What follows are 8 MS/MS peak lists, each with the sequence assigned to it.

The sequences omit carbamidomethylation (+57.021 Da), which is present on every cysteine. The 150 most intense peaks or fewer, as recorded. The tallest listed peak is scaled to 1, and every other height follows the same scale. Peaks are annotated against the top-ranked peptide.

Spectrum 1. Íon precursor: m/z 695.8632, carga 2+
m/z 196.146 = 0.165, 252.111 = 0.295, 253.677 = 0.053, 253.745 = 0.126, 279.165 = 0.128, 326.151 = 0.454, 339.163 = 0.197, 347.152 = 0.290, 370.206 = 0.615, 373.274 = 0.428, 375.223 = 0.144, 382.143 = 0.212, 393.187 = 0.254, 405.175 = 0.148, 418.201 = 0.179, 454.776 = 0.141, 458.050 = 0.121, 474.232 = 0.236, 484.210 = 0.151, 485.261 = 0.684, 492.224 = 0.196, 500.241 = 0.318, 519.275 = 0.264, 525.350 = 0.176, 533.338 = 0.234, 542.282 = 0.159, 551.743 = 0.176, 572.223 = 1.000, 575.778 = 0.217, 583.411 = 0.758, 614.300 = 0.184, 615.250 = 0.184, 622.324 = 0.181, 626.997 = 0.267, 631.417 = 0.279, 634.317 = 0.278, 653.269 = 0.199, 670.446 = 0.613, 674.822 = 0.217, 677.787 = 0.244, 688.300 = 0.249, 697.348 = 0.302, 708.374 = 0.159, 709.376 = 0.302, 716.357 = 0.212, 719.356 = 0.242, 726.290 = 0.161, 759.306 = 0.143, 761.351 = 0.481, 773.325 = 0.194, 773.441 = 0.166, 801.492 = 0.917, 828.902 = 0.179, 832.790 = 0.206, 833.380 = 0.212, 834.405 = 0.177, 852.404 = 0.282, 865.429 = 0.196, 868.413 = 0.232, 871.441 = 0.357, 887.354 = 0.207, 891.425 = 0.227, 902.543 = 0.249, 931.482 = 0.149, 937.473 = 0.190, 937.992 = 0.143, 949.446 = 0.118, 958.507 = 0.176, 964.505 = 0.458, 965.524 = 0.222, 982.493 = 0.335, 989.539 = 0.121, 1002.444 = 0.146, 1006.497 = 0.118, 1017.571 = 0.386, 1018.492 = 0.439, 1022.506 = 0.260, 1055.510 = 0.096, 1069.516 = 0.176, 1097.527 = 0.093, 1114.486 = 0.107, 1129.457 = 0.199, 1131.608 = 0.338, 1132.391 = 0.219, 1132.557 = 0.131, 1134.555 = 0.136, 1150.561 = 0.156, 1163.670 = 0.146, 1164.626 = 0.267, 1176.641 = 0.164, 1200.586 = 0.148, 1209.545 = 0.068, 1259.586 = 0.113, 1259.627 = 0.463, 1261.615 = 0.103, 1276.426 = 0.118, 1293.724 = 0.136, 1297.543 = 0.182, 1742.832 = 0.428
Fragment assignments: 373.274 = y3 | 583.411 = y5 | 670.446 = y6 | 801.492 = y7 | 902.543 = y8 | 1017.571 = y9 | 1164.626 = y10 | 572.223 = b5-H2O | 887.354 = b8-H2O
Hits:
  EPFDTMSPLLLK [0.99]

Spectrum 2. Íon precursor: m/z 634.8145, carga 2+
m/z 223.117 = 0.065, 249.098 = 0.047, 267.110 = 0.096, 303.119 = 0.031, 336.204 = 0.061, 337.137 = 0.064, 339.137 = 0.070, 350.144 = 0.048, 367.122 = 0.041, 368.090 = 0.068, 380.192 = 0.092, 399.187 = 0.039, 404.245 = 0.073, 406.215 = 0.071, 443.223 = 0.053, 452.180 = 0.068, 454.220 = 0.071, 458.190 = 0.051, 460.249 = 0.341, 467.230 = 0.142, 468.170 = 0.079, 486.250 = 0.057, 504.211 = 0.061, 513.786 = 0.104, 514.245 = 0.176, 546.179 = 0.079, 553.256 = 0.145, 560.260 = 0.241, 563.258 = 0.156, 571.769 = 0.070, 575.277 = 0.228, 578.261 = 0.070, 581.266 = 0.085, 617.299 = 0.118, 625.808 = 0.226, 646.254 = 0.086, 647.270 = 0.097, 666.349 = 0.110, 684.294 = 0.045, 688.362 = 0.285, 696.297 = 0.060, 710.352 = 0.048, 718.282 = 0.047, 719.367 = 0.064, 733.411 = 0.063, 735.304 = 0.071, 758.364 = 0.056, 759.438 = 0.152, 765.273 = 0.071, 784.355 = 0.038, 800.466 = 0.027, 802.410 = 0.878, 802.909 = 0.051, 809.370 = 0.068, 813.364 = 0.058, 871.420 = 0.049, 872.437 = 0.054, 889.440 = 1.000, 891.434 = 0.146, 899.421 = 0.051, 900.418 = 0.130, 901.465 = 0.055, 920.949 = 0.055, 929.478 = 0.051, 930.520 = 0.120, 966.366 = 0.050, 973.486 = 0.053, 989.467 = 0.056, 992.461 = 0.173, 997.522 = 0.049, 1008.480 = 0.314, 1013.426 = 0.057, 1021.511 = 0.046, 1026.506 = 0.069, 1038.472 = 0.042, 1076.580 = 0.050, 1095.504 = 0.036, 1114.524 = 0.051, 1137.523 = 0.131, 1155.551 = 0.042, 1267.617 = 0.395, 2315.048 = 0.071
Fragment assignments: 460.249 = y4 | 575.277 = y5 | 688.362 = y6 | 802.410 = y7 | 889.440 = y8 | 1026.506 = y9 | 1155.551 = y10 | 578.261 = y10^2 | 380.192 = b3 | 467.230 = b4 | 581.266 = b5 | 809.370 = b7 | 443.223 = y4-NH3 | 871.420 = y8-H2O | 1008.480 = y9-H2O | 1137.523 = y10-H2O | 563.258 = b5-H2O | 625.808 = parent-H2O^2 | 249.098 = internal EH-H2O | 267.110 = internal EH
Hits:
  IEHSNLDGLDR [0.99]

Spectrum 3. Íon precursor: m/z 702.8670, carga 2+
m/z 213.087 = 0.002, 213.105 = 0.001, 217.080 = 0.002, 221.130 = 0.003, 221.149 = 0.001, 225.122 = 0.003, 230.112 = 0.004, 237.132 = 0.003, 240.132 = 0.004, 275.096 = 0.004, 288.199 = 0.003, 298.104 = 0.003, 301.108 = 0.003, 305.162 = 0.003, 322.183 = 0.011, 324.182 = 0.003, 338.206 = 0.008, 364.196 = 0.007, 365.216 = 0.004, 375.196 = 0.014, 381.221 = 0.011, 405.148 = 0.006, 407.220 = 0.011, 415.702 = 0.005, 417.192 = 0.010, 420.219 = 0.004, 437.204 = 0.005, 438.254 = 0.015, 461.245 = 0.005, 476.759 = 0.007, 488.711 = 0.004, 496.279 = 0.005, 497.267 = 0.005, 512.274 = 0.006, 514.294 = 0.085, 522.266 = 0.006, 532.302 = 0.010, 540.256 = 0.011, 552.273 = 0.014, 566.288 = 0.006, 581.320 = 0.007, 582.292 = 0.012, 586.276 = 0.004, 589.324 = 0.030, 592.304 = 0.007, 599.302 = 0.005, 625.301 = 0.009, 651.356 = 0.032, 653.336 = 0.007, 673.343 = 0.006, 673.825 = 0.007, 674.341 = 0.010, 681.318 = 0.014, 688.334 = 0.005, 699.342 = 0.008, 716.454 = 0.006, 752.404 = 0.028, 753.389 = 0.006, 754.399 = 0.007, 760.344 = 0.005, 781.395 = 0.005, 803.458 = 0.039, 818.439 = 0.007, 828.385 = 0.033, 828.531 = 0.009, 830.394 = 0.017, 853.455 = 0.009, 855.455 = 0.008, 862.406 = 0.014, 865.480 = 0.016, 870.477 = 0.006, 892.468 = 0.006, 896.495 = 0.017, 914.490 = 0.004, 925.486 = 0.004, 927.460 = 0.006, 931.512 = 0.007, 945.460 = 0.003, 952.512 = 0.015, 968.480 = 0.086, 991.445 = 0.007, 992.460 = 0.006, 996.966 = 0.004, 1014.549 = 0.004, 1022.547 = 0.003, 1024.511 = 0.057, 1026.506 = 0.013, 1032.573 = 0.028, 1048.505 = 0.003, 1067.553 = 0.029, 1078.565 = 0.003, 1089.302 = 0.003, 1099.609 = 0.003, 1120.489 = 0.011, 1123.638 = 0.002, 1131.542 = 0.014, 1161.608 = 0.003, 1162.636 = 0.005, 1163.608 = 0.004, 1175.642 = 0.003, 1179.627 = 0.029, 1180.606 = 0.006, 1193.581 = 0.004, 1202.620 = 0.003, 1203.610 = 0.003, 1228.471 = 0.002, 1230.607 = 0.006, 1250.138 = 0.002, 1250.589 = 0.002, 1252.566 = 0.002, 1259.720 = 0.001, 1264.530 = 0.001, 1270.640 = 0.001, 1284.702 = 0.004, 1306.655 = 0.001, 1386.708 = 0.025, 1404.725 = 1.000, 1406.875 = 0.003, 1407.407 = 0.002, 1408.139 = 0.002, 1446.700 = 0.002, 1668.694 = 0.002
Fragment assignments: 552.273 = y4 | 681.318 = y5 | 828.385 = y6 | 927.460 = y7 | 1024.511 = y8 | 1180.606 = y9 | 225.122 = b2 | 381.221 = b3 | 853.455 = b7 | 968.480 = b8 | 1131.542 = b9 | 1230.607 = b10 | 420.219 = y3-NH3 | 582.292 = y9-NH3^2 | 364.196 = b3-NH3 | 461.245 = b4-NH3 | 1202.620 = a10 | 1404.725 = parent
Hits:
  [Gln->pyro-Glu]-QLRPVFEDYVR [0.90]

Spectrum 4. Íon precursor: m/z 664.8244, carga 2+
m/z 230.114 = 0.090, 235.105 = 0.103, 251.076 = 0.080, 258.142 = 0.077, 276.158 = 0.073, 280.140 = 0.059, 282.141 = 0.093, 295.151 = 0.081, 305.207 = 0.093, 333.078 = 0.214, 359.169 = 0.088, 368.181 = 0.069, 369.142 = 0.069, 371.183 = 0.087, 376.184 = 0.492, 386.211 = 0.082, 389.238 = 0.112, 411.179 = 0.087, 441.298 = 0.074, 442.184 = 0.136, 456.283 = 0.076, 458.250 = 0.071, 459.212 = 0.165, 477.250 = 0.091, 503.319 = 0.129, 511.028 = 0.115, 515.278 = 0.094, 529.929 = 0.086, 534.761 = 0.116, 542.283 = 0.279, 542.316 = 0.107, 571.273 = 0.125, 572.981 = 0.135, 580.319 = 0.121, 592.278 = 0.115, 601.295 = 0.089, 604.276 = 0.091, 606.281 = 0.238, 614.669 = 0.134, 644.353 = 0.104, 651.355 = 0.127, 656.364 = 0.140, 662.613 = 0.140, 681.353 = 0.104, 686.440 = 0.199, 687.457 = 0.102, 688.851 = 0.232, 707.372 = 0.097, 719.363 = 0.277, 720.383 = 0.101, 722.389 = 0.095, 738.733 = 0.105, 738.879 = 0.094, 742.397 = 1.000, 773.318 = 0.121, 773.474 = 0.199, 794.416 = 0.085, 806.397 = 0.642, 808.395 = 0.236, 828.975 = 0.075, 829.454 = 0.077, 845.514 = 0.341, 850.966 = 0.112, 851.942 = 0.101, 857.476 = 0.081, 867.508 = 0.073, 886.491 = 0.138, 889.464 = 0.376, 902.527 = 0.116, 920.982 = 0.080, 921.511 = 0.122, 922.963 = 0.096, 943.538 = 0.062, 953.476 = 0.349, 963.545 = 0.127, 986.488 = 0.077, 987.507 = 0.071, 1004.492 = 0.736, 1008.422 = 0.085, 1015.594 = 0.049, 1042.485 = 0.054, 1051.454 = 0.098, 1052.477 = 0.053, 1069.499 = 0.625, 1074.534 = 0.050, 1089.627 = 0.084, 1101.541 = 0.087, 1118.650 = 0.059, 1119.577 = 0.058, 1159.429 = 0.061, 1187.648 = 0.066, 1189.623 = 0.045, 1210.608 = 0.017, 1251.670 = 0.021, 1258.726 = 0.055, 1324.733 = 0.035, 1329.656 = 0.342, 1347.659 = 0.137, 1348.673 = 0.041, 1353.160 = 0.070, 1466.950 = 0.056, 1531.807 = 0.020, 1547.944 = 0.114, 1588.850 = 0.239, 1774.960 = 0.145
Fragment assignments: 459.212 = y3 | 606.281 = y4 | 719.363 = y5 | 806.397 = y6 | 376.184 = b3 | 295.151 = y2-NH3 | 442.184 = y3-NH3 | 542.283 = y4-CH4SO | 742.397 = y6-CH4SO | 889.464 = y7-CH4SO | 1004.492 = y8-CH4SO | 592.278 = b5-H2O | 953.476 = b8-CH4SO
Hits:
  FLDFSLFM[Oxidation]HR [0.99]

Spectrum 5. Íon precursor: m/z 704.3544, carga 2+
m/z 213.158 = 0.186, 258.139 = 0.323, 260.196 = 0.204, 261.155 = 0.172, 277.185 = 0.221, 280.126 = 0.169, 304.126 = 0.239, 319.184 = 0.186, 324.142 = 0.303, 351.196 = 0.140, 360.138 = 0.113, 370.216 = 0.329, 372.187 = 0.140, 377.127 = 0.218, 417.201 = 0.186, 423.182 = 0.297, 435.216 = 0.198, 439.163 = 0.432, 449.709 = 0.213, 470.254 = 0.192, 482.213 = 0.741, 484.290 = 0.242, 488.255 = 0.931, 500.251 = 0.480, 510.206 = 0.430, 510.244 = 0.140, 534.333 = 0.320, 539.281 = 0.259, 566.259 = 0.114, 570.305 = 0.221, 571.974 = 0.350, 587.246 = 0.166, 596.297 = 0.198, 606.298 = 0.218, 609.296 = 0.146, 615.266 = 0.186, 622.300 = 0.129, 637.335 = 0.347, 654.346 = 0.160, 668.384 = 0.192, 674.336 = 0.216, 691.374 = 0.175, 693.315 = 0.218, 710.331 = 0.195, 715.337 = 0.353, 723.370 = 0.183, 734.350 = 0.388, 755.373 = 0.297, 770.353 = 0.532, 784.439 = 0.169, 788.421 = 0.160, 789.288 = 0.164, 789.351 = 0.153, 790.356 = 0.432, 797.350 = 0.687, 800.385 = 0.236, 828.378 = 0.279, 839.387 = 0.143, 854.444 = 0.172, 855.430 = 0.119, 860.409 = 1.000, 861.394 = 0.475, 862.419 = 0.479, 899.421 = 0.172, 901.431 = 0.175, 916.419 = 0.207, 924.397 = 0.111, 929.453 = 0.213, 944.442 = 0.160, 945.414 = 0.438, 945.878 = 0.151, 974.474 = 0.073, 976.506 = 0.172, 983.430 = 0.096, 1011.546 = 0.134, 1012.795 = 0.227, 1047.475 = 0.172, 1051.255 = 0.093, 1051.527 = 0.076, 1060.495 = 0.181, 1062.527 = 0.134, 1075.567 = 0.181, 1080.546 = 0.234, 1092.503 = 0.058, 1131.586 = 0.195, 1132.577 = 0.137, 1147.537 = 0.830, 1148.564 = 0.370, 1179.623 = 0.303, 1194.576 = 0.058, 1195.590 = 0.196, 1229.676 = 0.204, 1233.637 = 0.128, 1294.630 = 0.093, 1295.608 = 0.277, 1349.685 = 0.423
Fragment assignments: 351.196 = y3 | 488.255 = y4 | 674.336 = y5 | 789.351 = y6 | 860.409 = y7 | 1060.495 = y9 | 1147.537 = y10 | 1294.630 = y11 | 261.155 = b2 | 435.216 = b4 | 734.350 = b7 | 417.201 = b4-H2O | 622.300 = b11-H2O^2
Hits:
  IFSSIADWHFGK [0.99]

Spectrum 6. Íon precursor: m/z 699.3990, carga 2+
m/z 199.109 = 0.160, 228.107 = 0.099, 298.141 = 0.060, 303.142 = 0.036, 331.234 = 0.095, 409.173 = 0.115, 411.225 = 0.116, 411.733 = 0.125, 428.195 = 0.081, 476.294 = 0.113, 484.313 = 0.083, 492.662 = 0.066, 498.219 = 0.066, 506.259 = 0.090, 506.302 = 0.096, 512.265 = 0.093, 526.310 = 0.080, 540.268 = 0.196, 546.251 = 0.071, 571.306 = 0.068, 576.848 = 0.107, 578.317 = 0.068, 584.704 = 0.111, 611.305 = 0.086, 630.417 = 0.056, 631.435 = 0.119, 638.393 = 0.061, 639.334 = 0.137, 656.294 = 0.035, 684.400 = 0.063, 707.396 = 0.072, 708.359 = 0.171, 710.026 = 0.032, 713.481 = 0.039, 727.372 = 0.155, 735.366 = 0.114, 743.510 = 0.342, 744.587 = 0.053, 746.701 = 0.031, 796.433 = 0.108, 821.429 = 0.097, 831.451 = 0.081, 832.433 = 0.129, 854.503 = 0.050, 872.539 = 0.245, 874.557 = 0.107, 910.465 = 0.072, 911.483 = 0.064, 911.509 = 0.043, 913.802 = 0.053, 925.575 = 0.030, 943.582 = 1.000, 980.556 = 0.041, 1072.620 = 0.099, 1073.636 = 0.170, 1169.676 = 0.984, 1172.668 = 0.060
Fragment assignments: 331.234 = y3 | 630.417 = y6 | 872.539 = y8 | 943.582 = y9 | 1072.620 = y10 | 1169.676 = y11 | 925.575 = y9-H2O | 298.141 = internal PEA | 411.225 = internal LPEA | 540.268 = internal PEAEI | 639.334 = internal PEAEIV
Hits:
  DLPEAEIVSLAIK [0.99]

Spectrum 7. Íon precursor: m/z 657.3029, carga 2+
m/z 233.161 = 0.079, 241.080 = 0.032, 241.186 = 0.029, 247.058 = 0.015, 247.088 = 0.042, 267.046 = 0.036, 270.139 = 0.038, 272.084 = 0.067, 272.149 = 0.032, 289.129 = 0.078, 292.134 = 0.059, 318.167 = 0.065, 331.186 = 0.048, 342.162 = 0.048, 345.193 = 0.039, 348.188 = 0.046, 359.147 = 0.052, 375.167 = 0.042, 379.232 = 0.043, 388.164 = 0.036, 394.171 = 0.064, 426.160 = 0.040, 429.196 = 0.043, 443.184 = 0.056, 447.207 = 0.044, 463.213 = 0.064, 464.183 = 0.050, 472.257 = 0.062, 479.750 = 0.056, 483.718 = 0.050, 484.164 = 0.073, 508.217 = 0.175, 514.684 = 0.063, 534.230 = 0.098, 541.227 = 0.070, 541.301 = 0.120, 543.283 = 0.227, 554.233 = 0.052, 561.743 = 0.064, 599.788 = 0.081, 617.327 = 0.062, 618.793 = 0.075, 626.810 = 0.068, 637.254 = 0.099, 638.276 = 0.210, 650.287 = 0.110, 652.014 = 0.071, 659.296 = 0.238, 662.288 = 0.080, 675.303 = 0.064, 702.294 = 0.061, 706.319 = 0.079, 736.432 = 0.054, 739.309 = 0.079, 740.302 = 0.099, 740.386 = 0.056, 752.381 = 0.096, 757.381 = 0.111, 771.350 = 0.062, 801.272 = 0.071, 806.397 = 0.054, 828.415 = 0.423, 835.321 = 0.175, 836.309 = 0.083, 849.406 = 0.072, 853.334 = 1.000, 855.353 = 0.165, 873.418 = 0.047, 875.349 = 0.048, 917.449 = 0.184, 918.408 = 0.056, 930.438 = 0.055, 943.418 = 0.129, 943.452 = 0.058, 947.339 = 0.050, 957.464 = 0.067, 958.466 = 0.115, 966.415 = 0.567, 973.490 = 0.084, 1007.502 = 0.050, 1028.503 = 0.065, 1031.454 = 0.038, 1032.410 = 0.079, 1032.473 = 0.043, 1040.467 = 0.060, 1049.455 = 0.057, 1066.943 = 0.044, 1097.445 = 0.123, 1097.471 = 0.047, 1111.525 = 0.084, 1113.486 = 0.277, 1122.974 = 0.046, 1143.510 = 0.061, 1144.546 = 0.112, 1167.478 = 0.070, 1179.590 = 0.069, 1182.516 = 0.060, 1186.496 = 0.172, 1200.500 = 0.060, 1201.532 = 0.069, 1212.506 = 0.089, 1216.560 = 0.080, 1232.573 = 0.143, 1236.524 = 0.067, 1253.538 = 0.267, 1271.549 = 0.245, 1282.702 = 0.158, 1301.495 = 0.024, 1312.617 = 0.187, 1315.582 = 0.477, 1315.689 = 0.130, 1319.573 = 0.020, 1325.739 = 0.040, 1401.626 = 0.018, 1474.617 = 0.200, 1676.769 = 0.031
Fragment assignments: 394.171 = y3 | 508.217 = y4 | 637.254 = y5 | 853.334 = y7 | 966.415 = y8 | 483.718 = y8^2 | 1113.486 = y9 | 1200.500 = y10 | 348.188 = b3 | 806.397 = b7 | 1167.478 = b10 | 289.129 = y2-H2O | 835.321 = y7-H2O | 836.309 = y7-NH3 | 1182.516 = y10-H2O | 463.213 = internal SFID
Hits:
  LSFIDTENSCK [0.99]

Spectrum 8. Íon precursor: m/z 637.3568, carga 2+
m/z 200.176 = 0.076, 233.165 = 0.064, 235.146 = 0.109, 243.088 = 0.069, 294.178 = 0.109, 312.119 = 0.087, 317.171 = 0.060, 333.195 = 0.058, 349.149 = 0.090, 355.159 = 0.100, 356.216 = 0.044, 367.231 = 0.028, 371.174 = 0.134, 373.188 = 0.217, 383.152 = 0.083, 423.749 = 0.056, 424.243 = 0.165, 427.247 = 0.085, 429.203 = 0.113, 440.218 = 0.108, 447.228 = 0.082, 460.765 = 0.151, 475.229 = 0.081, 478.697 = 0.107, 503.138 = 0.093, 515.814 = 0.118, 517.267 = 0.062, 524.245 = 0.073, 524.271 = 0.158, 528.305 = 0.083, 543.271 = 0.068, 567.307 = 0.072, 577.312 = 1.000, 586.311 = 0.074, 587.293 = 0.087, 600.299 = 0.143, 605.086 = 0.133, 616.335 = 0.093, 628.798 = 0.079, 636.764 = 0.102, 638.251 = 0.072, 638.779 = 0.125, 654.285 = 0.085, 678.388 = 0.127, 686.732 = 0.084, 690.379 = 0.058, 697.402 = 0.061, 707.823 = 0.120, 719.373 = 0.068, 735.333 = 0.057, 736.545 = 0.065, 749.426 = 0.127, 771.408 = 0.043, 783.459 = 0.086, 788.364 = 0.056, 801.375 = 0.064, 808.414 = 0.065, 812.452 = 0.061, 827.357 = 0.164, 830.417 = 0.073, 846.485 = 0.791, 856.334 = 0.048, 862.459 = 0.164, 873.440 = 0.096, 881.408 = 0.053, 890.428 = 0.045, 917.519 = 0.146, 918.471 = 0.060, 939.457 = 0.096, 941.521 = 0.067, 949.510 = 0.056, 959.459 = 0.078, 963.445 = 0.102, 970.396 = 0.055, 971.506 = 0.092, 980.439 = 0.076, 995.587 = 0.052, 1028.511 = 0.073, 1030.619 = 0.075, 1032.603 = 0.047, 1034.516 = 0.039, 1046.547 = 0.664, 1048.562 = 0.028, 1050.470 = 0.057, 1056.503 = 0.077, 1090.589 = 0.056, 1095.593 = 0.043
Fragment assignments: 333.195 = y2 | 577.312 = y4 | 862.459 = y6 | 1046.547 = y8 | 697.402 = b6 | 941.521 = b8 | 200.176 = a2 | 371.174 = internal PSW | 373.188 = internal SWV
Hits:
  KVPSWVPFWK [0.98]

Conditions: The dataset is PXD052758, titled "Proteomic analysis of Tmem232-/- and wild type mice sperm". Taxon: Mus musculus. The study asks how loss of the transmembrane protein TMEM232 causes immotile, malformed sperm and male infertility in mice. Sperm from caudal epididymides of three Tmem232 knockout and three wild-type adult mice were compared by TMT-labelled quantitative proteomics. Peptides were produced with trypsin as the protease. MS used: timsTOF Pro. Peaks come from MaxQuant's processed lists, in which most multiply charged fragments are given as 1+.